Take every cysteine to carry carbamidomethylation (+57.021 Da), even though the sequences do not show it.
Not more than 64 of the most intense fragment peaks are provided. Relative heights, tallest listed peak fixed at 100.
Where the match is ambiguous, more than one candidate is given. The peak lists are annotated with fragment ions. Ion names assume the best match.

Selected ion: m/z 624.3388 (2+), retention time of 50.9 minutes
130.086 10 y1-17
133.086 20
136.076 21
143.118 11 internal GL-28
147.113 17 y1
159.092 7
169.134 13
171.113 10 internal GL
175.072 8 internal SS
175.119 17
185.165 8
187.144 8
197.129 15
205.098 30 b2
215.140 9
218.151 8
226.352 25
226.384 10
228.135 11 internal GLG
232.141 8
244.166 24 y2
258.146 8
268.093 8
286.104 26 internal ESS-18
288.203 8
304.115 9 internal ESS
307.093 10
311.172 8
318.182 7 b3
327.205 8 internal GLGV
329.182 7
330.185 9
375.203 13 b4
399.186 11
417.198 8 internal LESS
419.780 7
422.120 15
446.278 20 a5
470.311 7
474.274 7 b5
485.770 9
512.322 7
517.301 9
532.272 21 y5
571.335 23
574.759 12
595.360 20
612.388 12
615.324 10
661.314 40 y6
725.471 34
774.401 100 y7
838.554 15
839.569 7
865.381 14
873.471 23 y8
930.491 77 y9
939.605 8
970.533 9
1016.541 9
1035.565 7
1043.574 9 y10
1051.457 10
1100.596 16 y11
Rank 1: FGLGVLESSNPK
ID confidence: 90%
Chemical formula: C56H90N14O18; Calculated mass: 1246.6558 Da; Error: +5.8 ppm; Explained intensity: 51%; Protein match: Kinase suppressor of Ras 1 (KSR1, Q8IVT5); Protein's organism: Homo sapiens; Precursor neutral mass: 1246.663 Da; Residues whose order the peaks leave open: S8-N10

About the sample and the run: Source species: Homo sapiens. Pan-14-3-3 antibody immunoprecipitation from 1 mg lysate on protein A/G magnetic beads, on-bead trypsin digestion, C18 desalting; nanoLC C18 50 cm, 68 min gradient, Orbitrap Exploris 480, DDA HCD positive mode. The sample: strain: MCF7; material: cells; extract: pan-14-3-3 immunoprecipitation. The protein sample was treated with trypsin for digestion. Acquired on Orbitrap Exploris 480 with HCD.